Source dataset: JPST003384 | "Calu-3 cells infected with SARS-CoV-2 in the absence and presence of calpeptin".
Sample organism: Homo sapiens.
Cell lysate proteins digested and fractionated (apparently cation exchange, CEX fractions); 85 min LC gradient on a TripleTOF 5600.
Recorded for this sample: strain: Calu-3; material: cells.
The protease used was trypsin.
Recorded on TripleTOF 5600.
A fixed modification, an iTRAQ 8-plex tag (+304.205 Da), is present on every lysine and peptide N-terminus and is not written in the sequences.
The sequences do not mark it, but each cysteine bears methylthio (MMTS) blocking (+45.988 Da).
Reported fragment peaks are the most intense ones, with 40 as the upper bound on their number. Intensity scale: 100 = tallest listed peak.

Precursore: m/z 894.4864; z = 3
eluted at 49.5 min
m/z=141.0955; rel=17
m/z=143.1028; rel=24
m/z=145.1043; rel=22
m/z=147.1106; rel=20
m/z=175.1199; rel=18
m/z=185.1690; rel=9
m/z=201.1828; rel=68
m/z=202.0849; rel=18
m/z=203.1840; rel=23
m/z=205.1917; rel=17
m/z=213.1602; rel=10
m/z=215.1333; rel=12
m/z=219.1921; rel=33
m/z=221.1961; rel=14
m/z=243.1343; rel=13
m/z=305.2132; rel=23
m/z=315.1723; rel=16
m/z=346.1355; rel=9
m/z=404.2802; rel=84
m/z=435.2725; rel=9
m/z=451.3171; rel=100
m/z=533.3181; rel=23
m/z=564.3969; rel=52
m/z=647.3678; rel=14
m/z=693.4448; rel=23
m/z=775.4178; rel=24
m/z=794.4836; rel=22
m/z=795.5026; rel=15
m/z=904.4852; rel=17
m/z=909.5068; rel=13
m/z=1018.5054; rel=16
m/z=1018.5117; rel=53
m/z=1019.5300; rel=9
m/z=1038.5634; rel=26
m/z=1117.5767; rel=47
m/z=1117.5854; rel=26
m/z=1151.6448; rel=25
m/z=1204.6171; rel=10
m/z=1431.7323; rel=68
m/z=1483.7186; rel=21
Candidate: VENQENVSNLVIEDTELK (99%)
Modifications: only the fixed ones; Molecular formula: C101[13C]14H193N29[15N]2O41; Mass error: -0.3 ppm; Matched intensity: 61%; Bond coverage: 16 of 17; Species: Homo sapiens; Measured neutral mass: 2680.437 Da; Residues the ladder does not order: N9-L10
Peak identities:
m/z=141.0955; rel=17; ann=unknown
m/z=143.1028; rel=24; ann=unknown
m/z=145.1043; rel=22; ann=unknown
m/z=147.1106; rel=20; ann=unknown
m/z=175.1199; rel=18; ann=unknown
m/z=185.1690; rel=9; ann=unknown
m/z=201.1828; rel=68; ann=unknown
m/z=202.0849; rel=18; ann=unknown
m/z=203.1840; rel=23; ann=unknown
m/z=205.1917; rel=17; ann=unknown
m/z=213.1602; rel=10; ann=int. LV
m/z=215.1333; rel=12; ann=unknown
m/z=219.1921; rel=33; ann=unknown
m/z=221.1961; rel=14; ann=unknown
m/z=243.1343; rel=13; ann=int. IE
m/z=305.2132; rel=23; ann=whole tag
m/z=315.1723; rel=16; ann=unknown
m/z=346.1355; rel=9; ann=unknown
m/z=404.2802; rel=84; ann=b1
m/z=435.2725; rel=9; ann=unknown
m/z=451.3171; rel=100; ann=y1
m/z=533.3181; rel=23; ann=b2
m/z=564.3969; rel=52; ann=y2
m/z=647.3678; rel=14; ann=b3
m/z=693.4448; rel=23; ann=y3
m/z=775.4178; rel=24; ann=b4
m/z=794.4836; rel=22; ann=y4
m/z=795.5026; rel=15; ann=unknown
m/z=904.4852; rel=17; ann=b5
m/z=909.5068; rel=13; ann=y5
m/z=1018.5054; rel=16; ann=unknown
m/z=1018.5117; rel=53; ann=b6
m/z=1019.5300; rel=9; ann=unknown
m/z=1038.5634; rel=26; ann=y6
m/z=1117.5767; rel=47; ann=b7
m/z=1117.5854; rel=26; ann=unknown
m/z=1151.6448; rel=25; ann=y7
m/z=1204.6171; rel=10; ann=b8
m/z=1431.7323; rel=68; ann=b10
m/z=1483.7186; rel=21; ann=unknown